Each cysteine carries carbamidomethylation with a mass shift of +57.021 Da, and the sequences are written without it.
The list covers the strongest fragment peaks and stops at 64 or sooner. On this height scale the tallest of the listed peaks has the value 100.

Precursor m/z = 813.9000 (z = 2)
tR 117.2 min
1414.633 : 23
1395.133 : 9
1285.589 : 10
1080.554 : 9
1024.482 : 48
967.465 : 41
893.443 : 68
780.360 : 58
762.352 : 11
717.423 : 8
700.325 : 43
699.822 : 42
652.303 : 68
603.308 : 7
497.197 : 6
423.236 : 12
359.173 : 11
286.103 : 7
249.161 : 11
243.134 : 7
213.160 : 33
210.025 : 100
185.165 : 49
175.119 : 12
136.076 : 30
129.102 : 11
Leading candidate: VIENFMIQGGDFTR
Certainty: secure
Other possibilities: -
PTMs: none
Chemical formula: C72H111N19O22S
Theoretical neutral mass: 1625.7872 Da
Bonds covered: 8 of 13
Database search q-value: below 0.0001
Annotated peaks:
175.119  y1
185.165  a2
213.160  b2
243.134  int(IE)
423.236  y3
603.308  b5
652.303  y6
762.352  y7-H2O
780.360  y7
893.443  y8
1024.482  y9
1285.589  y11
1414.633  y12

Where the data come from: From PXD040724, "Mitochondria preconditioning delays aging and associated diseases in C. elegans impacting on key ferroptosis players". The biological source of the sample is Caenorhabditis elegans. Conditions of this sample: material: whole worms; extract: tryptic digest of worm lysate. Digestion enzyme: trypsin. The experiment used Q Exactive as its mass spectrometer.